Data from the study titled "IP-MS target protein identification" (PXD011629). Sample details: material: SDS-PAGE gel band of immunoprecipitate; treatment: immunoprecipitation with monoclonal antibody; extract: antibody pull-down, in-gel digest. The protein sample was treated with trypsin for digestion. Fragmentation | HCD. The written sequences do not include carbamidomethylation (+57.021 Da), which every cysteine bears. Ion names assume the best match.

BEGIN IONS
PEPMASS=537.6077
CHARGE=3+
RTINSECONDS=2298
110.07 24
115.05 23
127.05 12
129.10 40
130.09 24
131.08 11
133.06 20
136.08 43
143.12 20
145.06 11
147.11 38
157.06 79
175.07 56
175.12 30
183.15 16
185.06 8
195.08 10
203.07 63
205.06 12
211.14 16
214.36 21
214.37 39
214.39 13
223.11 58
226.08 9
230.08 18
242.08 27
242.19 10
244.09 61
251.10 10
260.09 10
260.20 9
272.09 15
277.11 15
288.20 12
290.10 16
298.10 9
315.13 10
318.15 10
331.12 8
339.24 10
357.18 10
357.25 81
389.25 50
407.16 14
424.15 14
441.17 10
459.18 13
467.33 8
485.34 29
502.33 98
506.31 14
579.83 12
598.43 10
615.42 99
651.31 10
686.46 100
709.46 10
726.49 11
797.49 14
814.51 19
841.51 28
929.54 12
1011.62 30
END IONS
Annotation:
- y1, 147.11
- y2, 260.20
- y3, 357.25
- y4, 485.34
- y5, 598.43
- y6, 726.49
- y7, 841.51
- y9, 1011.62
- y9(2+), 506.31
- y10(2+), 579.83
- b2, 203.07
- b3, 290.10
- y1-18, 129.10
- y1-17, 130.09
- y2-18, 242.19
- y3-18, 339.24
- y4-18, 467.33
- y6-17, 709.46
- b2-18, 185.06
- b3-18, 272.09
- a2, 175.07
- internal M[Oxidation]GL, 318.15
- internal LDQ, 357.18
- Imm-Y, 136.08
Top candidate: SDSYM[Oxidation]GLDQIKPLK - confident, 99%
Elemental formula: C70H115N17O24S; Monoisotopic mass: 1609.8022 Da; Share of listed intensity explained: 36%; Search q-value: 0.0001; Source protein: Translocation protein SEC63 homolog (SEC63, Q9UGP8); Residues: 700-713; Species: Homo sapiens